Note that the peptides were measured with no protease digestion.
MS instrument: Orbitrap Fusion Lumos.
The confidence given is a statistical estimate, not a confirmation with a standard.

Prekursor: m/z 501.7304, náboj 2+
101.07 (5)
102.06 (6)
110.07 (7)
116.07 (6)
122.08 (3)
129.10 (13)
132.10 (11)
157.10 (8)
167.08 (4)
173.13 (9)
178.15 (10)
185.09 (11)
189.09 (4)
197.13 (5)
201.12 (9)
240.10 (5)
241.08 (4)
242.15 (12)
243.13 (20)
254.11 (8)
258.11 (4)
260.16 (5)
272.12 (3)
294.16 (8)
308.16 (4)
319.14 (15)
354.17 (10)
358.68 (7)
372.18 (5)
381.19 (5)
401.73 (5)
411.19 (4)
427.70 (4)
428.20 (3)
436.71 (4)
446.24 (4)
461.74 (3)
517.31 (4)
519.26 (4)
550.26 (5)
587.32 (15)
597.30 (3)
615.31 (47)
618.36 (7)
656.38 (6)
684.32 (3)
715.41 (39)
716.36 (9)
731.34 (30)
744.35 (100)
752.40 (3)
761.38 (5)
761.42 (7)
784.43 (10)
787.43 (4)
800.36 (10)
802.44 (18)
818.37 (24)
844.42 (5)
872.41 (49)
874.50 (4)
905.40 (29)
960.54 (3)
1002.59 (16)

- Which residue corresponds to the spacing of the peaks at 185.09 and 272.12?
  The separation is 87.03, consistent with serine (S) at residue mass 87.03.

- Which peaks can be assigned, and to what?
  319.14 is y2 | 519.26 is y4 | 731.34 is y6 | 818.37 is y7 | 905.40 is y8 | 185.09 is b2 | 272.12 is b3 | 684.32 is b7 | 411.19 is b8++ | 800.36 is y7-H2O | 167.08 is b2-H2O | 254.11 is b3-H2O | 157.10 is a2 | 550.26 is int(PDSLH) | 110.07 is imm. H

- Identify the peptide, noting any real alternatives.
  1) PSSPDSLHY (0.99)

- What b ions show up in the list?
  b2, b3, b7 and b8.

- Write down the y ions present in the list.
  y2, y4, y6, y7 and y8.